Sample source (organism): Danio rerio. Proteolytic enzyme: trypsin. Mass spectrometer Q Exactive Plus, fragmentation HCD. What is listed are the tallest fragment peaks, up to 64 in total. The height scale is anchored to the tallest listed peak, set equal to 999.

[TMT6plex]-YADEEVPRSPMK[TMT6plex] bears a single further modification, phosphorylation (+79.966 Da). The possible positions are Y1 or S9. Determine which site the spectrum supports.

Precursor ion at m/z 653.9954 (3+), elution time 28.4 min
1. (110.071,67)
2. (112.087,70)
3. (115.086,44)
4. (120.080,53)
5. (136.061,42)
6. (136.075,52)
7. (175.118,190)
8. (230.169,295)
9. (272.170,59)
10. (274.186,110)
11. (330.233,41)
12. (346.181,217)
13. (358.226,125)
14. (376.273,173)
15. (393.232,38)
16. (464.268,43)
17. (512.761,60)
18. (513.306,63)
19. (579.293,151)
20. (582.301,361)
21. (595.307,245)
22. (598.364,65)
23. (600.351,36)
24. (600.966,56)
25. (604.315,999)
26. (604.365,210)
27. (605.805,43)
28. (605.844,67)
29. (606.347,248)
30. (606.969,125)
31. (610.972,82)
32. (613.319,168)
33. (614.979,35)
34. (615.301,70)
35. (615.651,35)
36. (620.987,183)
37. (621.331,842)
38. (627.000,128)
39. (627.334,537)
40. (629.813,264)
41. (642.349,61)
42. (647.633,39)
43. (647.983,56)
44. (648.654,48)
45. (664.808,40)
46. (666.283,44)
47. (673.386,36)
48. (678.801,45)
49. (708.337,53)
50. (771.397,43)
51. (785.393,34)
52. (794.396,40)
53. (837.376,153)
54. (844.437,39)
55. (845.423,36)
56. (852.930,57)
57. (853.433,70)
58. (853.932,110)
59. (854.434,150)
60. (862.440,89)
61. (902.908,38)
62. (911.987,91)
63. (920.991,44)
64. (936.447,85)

On the basis of b3 at 579.293, b8 2+ at 595.307 and b5 at 837.376, the site that fits is S9, not Y1. [TMT6plex]-YADEEVPRS[Phospho]PMK[TMT6plex], modified at S9.

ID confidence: firm, 99%
Assignments: 112.087 = R-NH3 immonium; 136.075 = Y immonium; 230.169 = cleaved tag; 376.273 = y1; 393.232 = b1; 464.268 = b2; 512.761 = y6 2+; 513.306 = y7-H3PO4 2+; 579.293 = b3; 595.307 = b8 2+; 604.365 = y3; 621.331 = precursor-H3PO4 3+; 629.813 = b9-H3PO4 2+; 642.349 = y9-H3PO4 2+; 647.983 = precursor-H2O 3+; 673.386 = y4-H3PO4; 678.801 = b9 2+; 708.337 = b4; 837.376 = b5; 936.447 = b6